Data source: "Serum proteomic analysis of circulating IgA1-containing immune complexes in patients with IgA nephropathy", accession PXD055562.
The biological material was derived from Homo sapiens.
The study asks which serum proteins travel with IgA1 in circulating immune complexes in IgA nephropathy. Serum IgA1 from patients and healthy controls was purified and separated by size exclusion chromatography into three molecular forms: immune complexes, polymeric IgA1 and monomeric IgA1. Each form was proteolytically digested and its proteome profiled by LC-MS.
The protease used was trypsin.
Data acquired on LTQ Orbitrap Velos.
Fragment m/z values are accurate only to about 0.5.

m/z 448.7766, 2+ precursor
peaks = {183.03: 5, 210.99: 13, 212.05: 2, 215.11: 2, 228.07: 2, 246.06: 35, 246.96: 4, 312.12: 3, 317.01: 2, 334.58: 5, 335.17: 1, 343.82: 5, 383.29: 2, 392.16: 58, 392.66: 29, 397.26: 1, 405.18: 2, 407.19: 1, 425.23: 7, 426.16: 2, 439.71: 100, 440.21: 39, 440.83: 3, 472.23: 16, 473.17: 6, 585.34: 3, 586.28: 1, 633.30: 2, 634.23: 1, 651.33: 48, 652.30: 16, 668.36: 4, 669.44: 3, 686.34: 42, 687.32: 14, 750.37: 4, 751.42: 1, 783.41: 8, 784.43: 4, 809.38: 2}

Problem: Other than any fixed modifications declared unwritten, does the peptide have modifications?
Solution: No, none.

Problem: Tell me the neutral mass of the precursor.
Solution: Evaluating 2 × (m/z − 1.00728) gives 895.539 Da.

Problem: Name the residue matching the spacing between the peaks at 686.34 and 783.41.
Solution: A gap of 97.07 fits proline (P), residue mass 97.05.

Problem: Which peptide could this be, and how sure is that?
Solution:
  LPTLPEVK - 99%

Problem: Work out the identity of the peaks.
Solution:
183.03  a2
210.99  b2
246.06  y2
312.12  b3
343.82  y6^2
392.16  y7^2
407.19  b4-H2O
425.23  b4
426.16  b4 13C
439.71  parent-H2O^2
472.23  y4
473.17  y4 13C
585.34  y5
633.30  b6-H2O
634.23  b6-H2O 13C
651.33  b6
652.30  b6 13C
668.36  y6-H2O
686.34  y6
687.32  y6 13C
750.37  b7
751.42  b7 13C
783.41  y7
784.43  y7 13C